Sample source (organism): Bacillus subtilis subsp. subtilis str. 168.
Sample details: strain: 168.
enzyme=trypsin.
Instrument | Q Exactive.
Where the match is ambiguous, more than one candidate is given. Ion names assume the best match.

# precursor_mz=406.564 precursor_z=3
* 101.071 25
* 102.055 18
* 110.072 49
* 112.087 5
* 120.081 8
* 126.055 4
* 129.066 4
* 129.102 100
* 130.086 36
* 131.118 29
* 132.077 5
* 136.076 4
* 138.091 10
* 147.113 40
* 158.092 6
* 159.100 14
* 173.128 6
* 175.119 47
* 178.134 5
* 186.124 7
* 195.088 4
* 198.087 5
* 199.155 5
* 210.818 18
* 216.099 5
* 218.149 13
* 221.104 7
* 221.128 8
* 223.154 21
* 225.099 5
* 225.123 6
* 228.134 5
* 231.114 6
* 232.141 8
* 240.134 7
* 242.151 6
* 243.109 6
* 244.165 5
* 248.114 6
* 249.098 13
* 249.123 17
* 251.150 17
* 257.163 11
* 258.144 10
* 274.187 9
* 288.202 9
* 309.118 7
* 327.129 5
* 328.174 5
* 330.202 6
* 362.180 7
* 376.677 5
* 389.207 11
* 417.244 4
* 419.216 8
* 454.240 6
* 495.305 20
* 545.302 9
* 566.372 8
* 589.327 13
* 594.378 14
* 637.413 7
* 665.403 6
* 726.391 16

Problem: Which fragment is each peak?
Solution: y1-18 = 129.10, Imm-H = 110.07, y1 = 147.11, y1-17 = 130.09, Imm-Q = 101.07, y6 = 726.39, y5 = 589.33, y3 = 389.21, y2-18 = 257.16, y2(2+) = 138.09, y2-17 = 258.14, b3-17 = 362.18, b2-17 = 225.12, b2 = 242.15

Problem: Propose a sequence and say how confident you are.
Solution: LQHIHSINQK (high, 99%)

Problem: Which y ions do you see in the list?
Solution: y1, y2, y3, y5 and y6.

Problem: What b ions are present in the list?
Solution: b2.

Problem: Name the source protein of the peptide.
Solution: Uncharacterized protein YceG (yceG, O34809), residues 89 to 98.